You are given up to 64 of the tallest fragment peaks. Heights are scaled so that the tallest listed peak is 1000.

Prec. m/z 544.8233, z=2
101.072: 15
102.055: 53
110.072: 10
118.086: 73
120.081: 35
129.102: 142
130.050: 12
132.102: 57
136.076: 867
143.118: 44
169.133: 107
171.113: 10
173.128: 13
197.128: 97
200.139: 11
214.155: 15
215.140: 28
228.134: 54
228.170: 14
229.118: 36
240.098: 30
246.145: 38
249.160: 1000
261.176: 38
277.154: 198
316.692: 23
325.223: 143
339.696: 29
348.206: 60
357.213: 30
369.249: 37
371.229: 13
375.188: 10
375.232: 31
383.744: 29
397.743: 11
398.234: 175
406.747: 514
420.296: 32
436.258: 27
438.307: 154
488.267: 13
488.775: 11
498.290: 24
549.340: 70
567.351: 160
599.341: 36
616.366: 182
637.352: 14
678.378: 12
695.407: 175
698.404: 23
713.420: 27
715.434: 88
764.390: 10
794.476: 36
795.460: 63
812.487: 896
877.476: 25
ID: YLPVKIEQV, probability 0.99
Calculated mass: 1087.6277 Da | Mass error: +3.9 ppm | Intensity explained: 85% | Protein: DNA repair and recombination protein RAD54-like (RAD54L, Q92698) | Residues: 403-411 | Species: Homo sapiens | Observed mass: 1087.632 Da
Ions assigned: 249.16: a2, 812.49: y7, 136.08: imm Y, 406.75: y7^2, 277.15: b2, 616.37: y5, 398.23: y7-NH3^2, 695.41: int. PVKIEQ, 567.35: int. PVKIE, 438.31: int. LPVK, 325.22: int. PVK, 169.13: int. PV-CO, 197.13: int. PV, 715.43: y6, 118.09: y1, 795.46: y7-NH3, 228.13: y2-H2O, 102.06: imm E, 246.15: y2, 229.12: y2-NH3, 794.48: y7-H2O, 599.34: y5-NH3, 698.40: y6-NH3, 101.07: imm Q, 228.17: int. VK, 488.27: y4, 371.23: int. KIE, 397.74: y7-H2O^2, 375.19: y3

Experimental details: Sample from Homo sapiens. The sample: strain: JY; material: cells; extract: HLA class I bound peptides (immunoprecipitation); method: Q Exactive. For these spectra the fragmentation method was HCD.